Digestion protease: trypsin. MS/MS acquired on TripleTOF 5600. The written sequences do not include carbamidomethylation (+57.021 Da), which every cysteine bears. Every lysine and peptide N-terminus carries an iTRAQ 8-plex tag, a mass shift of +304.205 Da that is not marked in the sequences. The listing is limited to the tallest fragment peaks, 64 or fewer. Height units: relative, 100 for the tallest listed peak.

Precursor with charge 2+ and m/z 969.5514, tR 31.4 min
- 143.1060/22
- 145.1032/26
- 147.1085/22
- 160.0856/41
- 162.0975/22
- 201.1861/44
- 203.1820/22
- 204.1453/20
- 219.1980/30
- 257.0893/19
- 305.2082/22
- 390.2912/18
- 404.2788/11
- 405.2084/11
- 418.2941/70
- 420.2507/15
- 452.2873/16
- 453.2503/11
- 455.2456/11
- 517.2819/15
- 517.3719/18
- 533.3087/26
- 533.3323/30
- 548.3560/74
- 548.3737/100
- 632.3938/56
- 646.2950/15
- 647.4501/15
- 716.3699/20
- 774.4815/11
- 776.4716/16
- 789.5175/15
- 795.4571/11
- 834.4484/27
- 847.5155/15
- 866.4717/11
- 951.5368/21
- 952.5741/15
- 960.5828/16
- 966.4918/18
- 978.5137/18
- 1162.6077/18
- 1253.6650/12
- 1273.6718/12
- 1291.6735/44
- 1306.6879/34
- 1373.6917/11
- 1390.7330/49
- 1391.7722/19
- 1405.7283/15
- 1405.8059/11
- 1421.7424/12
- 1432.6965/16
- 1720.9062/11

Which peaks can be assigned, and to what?
548.3737 y2 +PK, 647.4501 y3 +V, 776.4716 y4 +E, 847.5155 y5 +A, 1421.7424 y11, 418.2941 b1 +L, 517.3719 b2 +V, 632.3938 b3 +D, 834.4484 b5 +SD, 978.5137 b7 +GS, 1162.6077 b9 +LA, 1291.6735 b10 +E, 1390.7330 b11 +V, 1273.6718 b10-H2O

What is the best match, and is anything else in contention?
LVDSDGSLAEVPK, probability 99%